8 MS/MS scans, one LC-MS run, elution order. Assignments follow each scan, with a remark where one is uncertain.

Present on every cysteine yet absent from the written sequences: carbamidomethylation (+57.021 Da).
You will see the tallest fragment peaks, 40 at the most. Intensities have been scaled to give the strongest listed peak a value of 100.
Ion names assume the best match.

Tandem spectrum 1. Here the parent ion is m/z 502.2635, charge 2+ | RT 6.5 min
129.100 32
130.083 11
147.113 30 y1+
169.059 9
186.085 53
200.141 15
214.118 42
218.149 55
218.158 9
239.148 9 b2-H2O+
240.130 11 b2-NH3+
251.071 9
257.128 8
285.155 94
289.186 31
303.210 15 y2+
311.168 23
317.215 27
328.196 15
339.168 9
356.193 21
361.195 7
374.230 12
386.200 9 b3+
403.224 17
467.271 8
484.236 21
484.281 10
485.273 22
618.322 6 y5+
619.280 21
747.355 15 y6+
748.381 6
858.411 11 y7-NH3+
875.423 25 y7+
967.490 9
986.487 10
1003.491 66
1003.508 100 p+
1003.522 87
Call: KQEEADRK
Match confidence: highly likely, 90%
Elemental formula: C40H70N14O16; Calculated monoisotopic mass: 1002.5094 Da; Precursor mass error: +3.0 ppm; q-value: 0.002; Source protein: Caldesmon 1 (Cald1, E9QA15); Neutral mass: 1002.512 Da

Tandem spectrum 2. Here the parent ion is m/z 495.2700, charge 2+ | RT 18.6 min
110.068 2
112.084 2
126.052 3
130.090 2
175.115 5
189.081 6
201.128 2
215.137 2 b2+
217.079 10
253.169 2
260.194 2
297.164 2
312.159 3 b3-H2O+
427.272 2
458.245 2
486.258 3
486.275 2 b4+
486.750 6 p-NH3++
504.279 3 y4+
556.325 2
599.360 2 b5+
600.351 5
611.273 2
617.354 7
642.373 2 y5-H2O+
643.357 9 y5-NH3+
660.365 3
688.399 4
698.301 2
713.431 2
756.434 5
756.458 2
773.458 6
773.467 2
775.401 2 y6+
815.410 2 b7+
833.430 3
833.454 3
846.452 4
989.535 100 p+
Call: TIDRLSER
Match confidence: more likely than not, 75%
Neutral mass: 988.525 Da

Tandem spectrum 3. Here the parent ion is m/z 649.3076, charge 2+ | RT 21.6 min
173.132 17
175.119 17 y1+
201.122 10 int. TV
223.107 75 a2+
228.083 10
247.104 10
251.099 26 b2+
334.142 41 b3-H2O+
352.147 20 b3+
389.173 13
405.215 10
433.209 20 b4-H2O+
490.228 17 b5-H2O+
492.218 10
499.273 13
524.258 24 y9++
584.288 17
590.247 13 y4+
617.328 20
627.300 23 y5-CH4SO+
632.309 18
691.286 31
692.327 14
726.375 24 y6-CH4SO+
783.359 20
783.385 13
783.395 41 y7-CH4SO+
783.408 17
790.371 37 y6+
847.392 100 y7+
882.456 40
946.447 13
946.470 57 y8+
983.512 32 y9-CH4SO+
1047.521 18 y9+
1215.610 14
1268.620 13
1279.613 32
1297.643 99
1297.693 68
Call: SYTVGVTM(+15.99)MHR
Match confidence: about even, 50%
Alternatives: SYTVGVTMM(+15.99)HR (about even, 45%)
Same sequence; the site is what is uncertain.
Source protein: Serpin H1 (Serpinh1, P19324); Neutral mass: 1296.601 Da

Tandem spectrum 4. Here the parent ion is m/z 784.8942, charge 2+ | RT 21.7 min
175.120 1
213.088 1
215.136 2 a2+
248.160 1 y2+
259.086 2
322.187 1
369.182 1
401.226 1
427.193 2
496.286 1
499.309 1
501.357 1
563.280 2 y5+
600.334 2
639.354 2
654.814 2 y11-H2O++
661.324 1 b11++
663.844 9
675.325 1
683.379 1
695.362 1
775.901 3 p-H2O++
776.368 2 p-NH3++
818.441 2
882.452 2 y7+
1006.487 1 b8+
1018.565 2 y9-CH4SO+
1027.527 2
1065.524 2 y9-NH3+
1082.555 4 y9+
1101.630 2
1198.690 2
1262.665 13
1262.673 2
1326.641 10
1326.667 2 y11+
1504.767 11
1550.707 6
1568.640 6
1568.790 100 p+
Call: EIPM(+15.99)TVYRPAM(+15.99)TK
Match confidence: highly likely, 90%
Elemental formula: C68H113N17O21S2; Calculated monoisotopic mass: 1567.7738 Da; Precursor mass error: +0.0 ppm; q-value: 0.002; Neutral mass: 1567.774 Da

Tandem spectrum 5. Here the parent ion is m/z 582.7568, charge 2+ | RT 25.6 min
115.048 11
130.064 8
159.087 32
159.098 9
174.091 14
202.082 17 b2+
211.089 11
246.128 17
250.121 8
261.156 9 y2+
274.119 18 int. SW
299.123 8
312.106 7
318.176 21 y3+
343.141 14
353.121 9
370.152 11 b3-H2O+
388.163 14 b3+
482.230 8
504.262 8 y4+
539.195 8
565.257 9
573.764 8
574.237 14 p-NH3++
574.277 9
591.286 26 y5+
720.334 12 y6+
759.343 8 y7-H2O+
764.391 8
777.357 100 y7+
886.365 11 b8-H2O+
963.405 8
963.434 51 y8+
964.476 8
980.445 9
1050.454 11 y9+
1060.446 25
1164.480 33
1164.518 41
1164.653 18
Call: NSWGESWGNK
Match confidence: almost certain, 99%
Elemental formula: C51H69N15O17; Calculated monoisotopic mass: 1163.4996 Da; Precursor mass error: -0.5 ppm; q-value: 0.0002; Source protein: Cathepsin K (Ctsk, P55097); Neutral mass: 1163.499 Da

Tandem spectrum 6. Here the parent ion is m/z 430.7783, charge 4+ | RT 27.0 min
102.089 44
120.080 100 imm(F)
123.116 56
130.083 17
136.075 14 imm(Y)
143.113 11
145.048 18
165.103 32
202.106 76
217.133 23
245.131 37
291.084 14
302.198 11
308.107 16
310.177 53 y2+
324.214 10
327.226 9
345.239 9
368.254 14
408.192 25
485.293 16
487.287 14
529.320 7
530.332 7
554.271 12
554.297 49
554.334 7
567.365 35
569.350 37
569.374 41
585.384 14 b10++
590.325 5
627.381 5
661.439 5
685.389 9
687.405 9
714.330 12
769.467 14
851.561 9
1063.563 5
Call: LVVLQLRSIFIKYK
Match confidence: about even, 60%
Neutral mass: 1719.084 Da

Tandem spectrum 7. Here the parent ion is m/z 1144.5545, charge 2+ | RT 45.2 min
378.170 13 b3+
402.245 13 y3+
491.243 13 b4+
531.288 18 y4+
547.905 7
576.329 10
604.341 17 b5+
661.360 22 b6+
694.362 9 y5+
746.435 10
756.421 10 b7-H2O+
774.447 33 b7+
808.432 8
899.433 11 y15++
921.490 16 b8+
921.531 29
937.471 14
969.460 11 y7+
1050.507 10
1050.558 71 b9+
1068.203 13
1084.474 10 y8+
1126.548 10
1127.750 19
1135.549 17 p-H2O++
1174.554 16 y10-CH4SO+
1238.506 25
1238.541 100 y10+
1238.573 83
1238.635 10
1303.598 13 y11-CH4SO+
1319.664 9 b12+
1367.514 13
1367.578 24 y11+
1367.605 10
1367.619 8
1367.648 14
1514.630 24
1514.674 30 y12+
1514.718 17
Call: VDYLLGLFEPGDM(+15.99)QYELNR
Match confidence: almost certain, 99%
Elemental formula: C103H154N24O33S; Calculated monoisotopic mass: 2287.0831 Da; Precursor mass error: +5.0 ppm; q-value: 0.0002; Neutral mass: 2287.094 Da

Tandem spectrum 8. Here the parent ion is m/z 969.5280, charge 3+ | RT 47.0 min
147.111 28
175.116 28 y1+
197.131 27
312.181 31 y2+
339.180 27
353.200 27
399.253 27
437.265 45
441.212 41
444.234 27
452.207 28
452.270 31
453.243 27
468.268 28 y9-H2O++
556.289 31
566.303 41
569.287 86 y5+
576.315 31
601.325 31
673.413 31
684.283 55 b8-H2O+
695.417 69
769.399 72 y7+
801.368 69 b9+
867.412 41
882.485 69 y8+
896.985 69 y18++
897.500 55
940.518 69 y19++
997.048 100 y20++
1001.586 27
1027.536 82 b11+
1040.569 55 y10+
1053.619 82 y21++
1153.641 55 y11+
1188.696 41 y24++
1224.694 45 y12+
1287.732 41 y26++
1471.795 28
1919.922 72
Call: SSASPTGNVLLSPLSVATALSALSLGAEHR
Match confidence: highly likely, 90%
Elemental formula: C125H212N36O43; Calculated monoisotopic mass: 2905.5509 Da; Precursor mass error: +3.9 ppm; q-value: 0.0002; Source protein: Pigment epithelium-derived factor (Serpinf1, P97298); Neutral mass: 2905.562 Da

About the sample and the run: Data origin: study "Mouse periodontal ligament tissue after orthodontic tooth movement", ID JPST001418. The sample comes from Mus musculus. The sample: strain: C57BL/6J; material: periodontal ligament, mesial side (compression); treatment: orthodontic tooth movement (Ni-Ti coil spring, 25 gf); time: 14 days. Protein cleavage by trypsin. Instrument = TripleTOF 5600.